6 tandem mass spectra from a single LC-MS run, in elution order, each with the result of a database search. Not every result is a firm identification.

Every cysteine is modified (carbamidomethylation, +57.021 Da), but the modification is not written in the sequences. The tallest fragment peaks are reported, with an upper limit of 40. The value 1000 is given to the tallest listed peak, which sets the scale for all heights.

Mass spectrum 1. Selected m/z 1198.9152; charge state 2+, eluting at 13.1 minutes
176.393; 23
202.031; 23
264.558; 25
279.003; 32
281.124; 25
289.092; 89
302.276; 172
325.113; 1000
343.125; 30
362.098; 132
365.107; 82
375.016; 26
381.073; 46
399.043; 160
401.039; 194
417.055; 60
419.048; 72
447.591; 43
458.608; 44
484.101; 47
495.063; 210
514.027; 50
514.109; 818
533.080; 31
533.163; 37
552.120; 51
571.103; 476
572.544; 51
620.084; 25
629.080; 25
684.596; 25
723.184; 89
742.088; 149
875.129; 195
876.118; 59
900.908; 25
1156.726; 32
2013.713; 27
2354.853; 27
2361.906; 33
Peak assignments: no assignments
Call: unassigned

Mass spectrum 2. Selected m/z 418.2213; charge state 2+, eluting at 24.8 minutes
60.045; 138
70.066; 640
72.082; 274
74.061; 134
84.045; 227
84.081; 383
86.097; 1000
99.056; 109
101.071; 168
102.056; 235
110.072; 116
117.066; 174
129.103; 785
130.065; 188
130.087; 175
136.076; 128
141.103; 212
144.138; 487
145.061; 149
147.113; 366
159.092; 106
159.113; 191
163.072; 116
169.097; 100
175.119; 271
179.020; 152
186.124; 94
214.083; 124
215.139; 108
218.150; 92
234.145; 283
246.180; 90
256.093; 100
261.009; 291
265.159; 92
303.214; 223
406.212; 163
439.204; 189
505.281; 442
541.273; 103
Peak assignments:
| m/z | ion |
|---|---|
| 147.113 | y1 |
| 246.180 | y2 |
| 406.212 | y3 |
| 505.281 | y4 |
| 145.061 | b2 |
| 129.103 | y1-H2O |
| 130.087 | y1-NH3 |
| 214.083 | b3-H2O |
| 117.066 | a2 |
| 60.045 | imm(S) |
| 72.082 | imm(V) |
| 84.081 | imm(K-NH3) |
Call: GSSVVCVK
Match confidence: fairly high
Runners-up: none
Formula: C34H62N10O12S; Mass error: +1.3 ppm; Intensity explained: 35%; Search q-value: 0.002; Stretches of unproven order: G1-S2, S3-V4

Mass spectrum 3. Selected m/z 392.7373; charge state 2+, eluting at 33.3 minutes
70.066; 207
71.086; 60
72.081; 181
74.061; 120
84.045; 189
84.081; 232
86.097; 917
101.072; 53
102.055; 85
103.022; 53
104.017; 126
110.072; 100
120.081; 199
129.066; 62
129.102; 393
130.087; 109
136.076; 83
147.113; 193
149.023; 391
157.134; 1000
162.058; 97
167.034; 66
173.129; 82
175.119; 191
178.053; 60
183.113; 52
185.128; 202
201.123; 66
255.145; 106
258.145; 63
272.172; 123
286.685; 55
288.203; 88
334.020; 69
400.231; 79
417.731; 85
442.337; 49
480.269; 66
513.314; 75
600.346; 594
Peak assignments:
| m/z | ion |
|---|---|
| 175.119 | y1 |
| 272.172 | y2 |
| 400.231 | y3 |
| 513.314 | y4 |
| 600.346 | y5 |
| 185.128 | b2 |
| 255.145 | y2-NH3 |
| 157.134 | a2 |
| 173.129 | internal IS-CO |
| 183.113 | internal IS-H2O |
| 201.123 | internal IS |
| 70.066 | imm(P) |
| 84.045 | imm(Q-NH3) |
| 86.097 | imm(L/I) |
| 101.072 | imm(Q) |
Call: AISLQPR
Match confidence: fairly high
Runners-up: none
Formula: C34H61N11O10; Mass error: -0.3 ppm; Intensity explained: 56%; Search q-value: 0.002; Stretches of unproven order: A1-I2

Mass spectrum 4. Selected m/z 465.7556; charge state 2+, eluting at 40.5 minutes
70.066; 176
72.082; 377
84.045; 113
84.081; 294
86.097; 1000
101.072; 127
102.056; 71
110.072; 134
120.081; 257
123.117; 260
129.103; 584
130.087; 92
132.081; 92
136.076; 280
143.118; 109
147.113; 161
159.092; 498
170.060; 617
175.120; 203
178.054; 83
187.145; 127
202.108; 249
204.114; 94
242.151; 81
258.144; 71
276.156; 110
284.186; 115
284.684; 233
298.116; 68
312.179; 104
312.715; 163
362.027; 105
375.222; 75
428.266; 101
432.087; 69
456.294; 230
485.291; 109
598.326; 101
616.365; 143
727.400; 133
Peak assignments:
| m/z | ion |
|---|---|
| 147.113 | y1 |
| 276.156 | y2 |
| 375.222 | y3 |
| 616.365 | y6 |
| 129.103 | y1-H2O |
| 130.087 | y1-NH3 |
| 258.144 | y2-H2O |
| 727.400 | y7-NH3 |
| 298.116 | b2-NH3 |
| 242.151 | internal AGL |
| 72.082 | imm(V) |
| 84.045 | imm(E-H2O) |
| 84.081 | imm(K-NH3) |
| 86.097 | imm(L/I) |
| 101.072 | imm(Q) |
| 102.056 | imm(E) |
| 159.092 | imm(W) |
Call: WQAGLVEK
Match confidence: fairly high
Runners-up: none
Formula: C43H67N11O12; Mass error: -0.5 ppm; Intensity explained: 50%; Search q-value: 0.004; Stretches of unproven order: W1-Q2, A3-L5

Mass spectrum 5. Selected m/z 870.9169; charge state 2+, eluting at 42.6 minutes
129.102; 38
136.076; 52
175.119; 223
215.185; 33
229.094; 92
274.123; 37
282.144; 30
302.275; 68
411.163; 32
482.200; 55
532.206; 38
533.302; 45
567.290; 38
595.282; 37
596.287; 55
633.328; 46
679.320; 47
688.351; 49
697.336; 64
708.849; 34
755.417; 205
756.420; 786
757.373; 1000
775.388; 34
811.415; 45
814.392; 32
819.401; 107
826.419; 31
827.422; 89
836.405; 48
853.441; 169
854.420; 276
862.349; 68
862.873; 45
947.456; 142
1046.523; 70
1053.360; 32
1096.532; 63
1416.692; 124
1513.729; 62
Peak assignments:
| m/z | ion |
|---|---|
| 1096.532 | y11 |
| 274.123 | b2 |
| 532.206 | b4 |
| 129.102 | y1-H2O |
Call: LCEEIAQDHADALAGK
Match confidence: low
Runners-up: none

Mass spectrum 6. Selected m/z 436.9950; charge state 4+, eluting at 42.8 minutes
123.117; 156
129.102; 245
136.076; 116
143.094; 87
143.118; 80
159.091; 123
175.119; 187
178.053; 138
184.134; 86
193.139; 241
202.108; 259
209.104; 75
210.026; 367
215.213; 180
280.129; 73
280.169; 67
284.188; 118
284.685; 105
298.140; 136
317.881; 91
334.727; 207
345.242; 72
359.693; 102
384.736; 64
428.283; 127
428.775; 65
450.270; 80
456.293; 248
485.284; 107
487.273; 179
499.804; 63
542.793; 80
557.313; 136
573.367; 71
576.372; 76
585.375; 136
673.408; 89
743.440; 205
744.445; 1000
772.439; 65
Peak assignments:
| m/z | ion |
|---|---|
| 175.119 | y1 |
| 280.169 | y4++ |
| 487.273 | y8++ |
| 542.793 | y9-NH3++ |
Call: KEVTVSQSVLDEVRR
Match confidence: low
Runners-up: none

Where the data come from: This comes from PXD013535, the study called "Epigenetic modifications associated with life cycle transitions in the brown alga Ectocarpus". This one is from Ectocarpus siliculosus. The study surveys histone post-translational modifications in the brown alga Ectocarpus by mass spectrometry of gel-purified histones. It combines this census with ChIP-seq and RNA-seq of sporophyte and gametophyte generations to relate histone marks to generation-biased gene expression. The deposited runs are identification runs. Experimental condition: strain: Ec32; material: histones from isolated nuclei; extract: acid-extracted histones, SDS-PAGE gel band, protease digest. enzyme=trypsin. Instrument: Q Exactive HF-X, HCD.